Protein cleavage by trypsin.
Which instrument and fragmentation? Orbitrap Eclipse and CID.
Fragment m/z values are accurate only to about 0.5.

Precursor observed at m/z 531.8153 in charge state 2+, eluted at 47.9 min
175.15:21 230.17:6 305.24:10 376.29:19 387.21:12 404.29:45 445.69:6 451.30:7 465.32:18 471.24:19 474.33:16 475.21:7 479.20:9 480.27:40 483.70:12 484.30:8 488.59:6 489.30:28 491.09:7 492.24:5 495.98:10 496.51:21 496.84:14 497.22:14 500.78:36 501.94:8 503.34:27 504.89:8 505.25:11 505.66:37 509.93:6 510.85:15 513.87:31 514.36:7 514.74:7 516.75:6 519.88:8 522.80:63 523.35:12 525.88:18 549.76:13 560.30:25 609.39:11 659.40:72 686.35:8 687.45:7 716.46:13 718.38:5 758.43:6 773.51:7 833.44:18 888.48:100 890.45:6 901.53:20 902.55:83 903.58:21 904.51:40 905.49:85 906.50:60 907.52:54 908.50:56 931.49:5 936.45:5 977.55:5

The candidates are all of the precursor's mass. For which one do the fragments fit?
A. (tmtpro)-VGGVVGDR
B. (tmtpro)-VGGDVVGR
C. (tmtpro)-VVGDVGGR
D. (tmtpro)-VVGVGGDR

D, sequence (tmtpro)-VVGVGGDR. For the b and y ions, the match counts are 6 for A, 4 for B, 6 for C and 8 for D.

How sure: 0.99
Ion assignments:
888.48	b7
659.40	y7
522.80	prec-H2O++
404.29	b1 or y4
503.34	b2 or y5
560.30	y6 or b3
175.15	y1
376.29	a1
716.46	b5
387.21	y4-NH3
773.51	b6